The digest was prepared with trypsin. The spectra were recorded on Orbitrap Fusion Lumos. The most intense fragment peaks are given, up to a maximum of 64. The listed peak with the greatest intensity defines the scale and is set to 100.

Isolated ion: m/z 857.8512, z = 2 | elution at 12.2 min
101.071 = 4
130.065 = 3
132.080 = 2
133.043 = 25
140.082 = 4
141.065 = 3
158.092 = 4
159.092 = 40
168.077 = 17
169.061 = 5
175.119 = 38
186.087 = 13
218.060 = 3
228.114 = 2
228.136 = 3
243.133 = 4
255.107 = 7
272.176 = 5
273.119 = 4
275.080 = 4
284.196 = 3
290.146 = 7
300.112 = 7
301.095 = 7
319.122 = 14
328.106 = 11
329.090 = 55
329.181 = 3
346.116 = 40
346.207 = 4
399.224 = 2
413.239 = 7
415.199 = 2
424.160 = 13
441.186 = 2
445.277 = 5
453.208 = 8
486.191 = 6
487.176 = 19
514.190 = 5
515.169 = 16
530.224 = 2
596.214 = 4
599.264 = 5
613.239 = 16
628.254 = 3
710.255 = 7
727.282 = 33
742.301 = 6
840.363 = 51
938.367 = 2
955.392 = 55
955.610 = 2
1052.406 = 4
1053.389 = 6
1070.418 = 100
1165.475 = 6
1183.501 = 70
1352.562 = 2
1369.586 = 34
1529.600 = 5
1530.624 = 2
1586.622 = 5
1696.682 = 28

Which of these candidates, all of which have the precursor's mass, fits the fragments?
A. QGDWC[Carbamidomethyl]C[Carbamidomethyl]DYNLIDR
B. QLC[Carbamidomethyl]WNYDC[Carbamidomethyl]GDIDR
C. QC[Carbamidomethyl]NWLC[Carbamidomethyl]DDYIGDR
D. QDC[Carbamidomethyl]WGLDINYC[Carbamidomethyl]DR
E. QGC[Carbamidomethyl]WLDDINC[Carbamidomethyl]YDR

E. b and y ions matched: 5 for A, 3 for B, 3 for C, 7 for D and 14 for E.

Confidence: 99%
Interpreted peaks:
175.12,y(1)
290.15,y(2)
453.21,y(3)
613.24,y(4)
727.28,y(5)
840.36,y(6)
955.39,y(7)
1070.42,y(8)
1183.50,y(9)
1369.59,y(10)
1529.60,y(11)
1586.62,y(12)
186.09,b(2)
346.12,b(3)
273.12,y(2)-NH3
596.21,y(4)-NH3
710.26,y(5)-NH3
938.37,y(7)-NH3
1052.41,y(8)-H2O
1053.39,y(8)-NH3
1352.56,y(10)-NH3
168.08,b(2)-H2O
169.06,b(2)-NH3
328.11,b(3)-H2O
329.09,b(3)-NH3
514.19,b(4)-H2O
515.17,b(4)-NH3
628.25,b(5)-NH3
742.30,b(6)-H2O
101.07,a(1)
158.09,a(2)
218.06,internal GC[Carbamidomethyl]
228.14,internal IN
275.08,internal NC[Carbamidomethyl]
415.20,internal WLD
530.22,internal WLDD
133.04,immonium C(cam)
159.09,immonium W